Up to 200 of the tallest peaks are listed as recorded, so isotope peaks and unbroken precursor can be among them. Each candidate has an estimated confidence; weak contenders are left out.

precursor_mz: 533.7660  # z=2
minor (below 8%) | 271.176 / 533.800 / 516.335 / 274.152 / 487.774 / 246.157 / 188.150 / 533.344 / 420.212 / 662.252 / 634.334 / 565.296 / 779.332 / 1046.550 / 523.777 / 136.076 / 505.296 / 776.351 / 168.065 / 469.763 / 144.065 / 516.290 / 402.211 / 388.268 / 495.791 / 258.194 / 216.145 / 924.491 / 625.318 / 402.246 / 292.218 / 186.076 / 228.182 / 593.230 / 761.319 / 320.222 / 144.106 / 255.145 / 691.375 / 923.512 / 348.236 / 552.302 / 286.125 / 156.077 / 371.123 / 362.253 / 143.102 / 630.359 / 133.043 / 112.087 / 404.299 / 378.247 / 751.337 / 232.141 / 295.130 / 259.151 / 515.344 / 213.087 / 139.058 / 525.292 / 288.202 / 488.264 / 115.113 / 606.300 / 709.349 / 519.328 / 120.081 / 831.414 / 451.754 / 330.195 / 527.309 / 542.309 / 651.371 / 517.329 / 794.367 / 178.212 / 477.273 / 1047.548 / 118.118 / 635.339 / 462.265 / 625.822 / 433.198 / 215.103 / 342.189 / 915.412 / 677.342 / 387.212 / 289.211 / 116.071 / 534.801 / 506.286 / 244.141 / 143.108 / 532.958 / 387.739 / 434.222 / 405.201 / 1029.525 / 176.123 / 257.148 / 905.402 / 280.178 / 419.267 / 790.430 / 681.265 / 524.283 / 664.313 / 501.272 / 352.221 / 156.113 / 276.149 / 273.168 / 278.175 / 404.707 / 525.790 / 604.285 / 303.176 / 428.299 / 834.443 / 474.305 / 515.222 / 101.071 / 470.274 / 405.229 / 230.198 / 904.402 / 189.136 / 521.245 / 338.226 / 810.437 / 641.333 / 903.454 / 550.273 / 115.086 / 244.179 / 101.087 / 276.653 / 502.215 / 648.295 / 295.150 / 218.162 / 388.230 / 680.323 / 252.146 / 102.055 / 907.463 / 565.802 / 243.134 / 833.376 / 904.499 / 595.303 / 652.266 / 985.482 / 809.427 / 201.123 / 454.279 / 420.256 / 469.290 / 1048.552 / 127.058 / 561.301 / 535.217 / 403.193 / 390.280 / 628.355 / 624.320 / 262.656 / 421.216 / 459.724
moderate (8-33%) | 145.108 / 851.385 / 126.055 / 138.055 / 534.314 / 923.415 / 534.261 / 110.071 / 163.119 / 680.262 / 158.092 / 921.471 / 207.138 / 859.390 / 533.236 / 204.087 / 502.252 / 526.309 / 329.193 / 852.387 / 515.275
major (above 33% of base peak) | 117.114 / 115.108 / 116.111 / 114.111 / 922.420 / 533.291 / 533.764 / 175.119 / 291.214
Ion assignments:
mz,ion
175.119,y1 +R
288.202,y2 +L
474.305,y4 +SV
634.334,y5 +C[+57.0215]
794.367,y6 +C[+57.0215]
851.385,y7 +G
216.145,b1 +[+144.1021]-A
273.168,b2 +G
433.198,b3 +C[+57.0215]
593.230,b4 +C[+57.0215]
680.262,b5 +S
779.332,b6 +V
158.092,y1-NH3
271.176,y2-NH3
776.351,y6-H2O
833.376,y7-H2O
662.252,b5-H2O
761.319,b6-H2O
188.150,a1
405.201,a3
652.266,a5
751.337,a6
533.764,p++
112.087,imm(R-NH3)
133.043,imm(C(cam))
145.108,whole tag
114.111,reporter
115.108,reporter
115.113,reporter
116.111,reporter
117.114,reporter
118.118,reporter M+1
176.123,y1 M+1
534.261,p++ M+1
635.339,y5 M+1
681.265,b5 M+1
852.387,y7 M+1
Proposed sequence: [+144.1021]-AGC[+57.0215]C[+57.0215]SVLR (secure, 99%)
Formula: C39[13C]3H75N14[15N]O13S2
Calculated mass: 1065.5181 Da
Taxon: Mus musculus
Order taken from the database: none

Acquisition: This sample is of Mus musculus origin. Experimental condition: material: sperm; itraq mix: Cmtm4 knockout and wild type. The protein sample was treated with trypsin for digestion. Mass spectrometer used: Q Exactive.